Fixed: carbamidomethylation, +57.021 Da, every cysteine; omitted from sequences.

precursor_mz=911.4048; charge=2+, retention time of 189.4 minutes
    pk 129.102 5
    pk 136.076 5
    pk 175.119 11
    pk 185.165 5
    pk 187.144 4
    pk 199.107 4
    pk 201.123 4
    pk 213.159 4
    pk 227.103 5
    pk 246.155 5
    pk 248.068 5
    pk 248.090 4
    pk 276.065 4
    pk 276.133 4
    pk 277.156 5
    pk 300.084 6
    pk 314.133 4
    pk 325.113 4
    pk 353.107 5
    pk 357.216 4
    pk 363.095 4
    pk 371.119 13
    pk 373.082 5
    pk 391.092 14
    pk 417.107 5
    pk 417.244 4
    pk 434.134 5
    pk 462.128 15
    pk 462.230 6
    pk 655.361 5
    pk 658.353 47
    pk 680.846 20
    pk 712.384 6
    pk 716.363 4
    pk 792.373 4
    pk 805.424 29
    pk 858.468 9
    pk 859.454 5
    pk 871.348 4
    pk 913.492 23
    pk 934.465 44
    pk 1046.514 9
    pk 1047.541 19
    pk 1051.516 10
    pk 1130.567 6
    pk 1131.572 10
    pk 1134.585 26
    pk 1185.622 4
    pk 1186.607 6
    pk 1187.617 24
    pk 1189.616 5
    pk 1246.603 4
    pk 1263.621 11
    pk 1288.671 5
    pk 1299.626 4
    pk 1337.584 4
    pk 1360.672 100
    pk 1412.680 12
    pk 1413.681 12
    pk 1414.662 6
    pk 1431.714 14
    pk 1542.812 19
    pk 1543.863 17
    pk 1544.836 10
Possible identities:
1. DN(deam)CAPESIEFPVSEAR - 99%
Mods: deamidation on N2 | Calculated mass: 1820.7887 Da | Intensity explained: 59% | Species: Homo sapiens
Fragment annotation: {"y12": 1360.67, "y6": 658.35, "y8": 934.47, "y7": 805.42, "y10": 1134.59, "y12^2": 680.85, "y9": 1047.54, "b4": 462.13, "b3": 391.09, "y13": 1431.71, "y13-H2O": 1413.68, "y1": 175.12, "y11": 1263.62, "y4": 462.23, "int(PE)": 227.10, "a4": 434.13, "y2": 246.16, "b3-H2O": 373.08, "int(PE-CO)": 199.11, "int(N(deam)C)": 276.07, "y13^2": 716.36, "y11-NH3": 1246.60, "int(SI)": 201.12, "a3": 363.10, "int(PES)": 314.13}

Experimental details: The sample was taken from Homo sapiens. The proteins had been digested by trypsin. The technique used to fragment the peptides was HCD.